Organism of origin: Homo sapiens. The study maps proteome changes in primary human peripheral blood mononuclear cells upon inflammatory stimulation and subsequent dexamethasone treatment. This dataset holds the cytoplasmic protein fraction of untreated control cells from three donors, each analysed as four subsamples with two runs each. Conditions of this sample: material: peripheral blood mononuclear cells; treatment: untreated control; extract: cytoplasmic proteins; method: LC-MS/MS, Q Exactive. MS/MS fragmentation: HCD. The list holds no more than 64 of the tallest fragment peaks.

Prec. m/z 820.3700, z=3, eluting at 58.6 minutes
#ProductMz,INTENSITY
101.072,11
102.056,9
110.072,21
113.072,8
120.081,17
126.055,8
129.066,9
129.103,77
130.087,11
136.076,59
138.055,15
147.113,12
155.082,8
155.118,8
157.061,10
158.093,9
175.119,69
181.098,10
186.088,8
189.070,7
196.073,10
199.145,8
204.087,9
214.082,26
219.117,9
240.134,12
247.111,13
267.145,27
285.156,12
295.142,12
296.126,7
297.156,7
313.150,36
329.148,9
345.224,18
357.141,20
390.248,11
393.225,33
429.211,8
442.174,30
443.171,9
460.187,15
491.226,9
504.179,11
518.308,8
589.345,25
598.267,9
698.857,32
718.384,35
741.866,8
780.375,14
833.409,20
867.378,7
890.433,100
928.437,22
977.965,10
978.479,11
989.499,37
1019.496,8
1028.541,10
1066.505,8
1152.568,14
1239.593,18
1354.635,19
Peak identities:
175.119 y1
390.248 y3
518.308 y4
589.345 y5
718.384 y6
833.409 y7
890.433 y8
989.499 y9
1152.568 y10
186.088 b2
285.156 b3
267.145 b3-H2O
101.072 a1
158.093 a2
329.148 internal EAQ
429.211 internal GQKD
102.056 E immonium
136.076 Y immonium
Match: QGVMVGM[Oxidation]GQKDC[Carbamidomethyl]YVGDEAQSKR [55%]; QGVM[Oxidation]VGMGQKDC[Carbamidomethyl]YVGDEAQSKR [35%]
The doubt is over which residue is modified.
Protein: Beta-actin-like protein 2 (ACTBL2, Q562R1)
Protein positions: 42-63
Observed mass: 2458.088 Da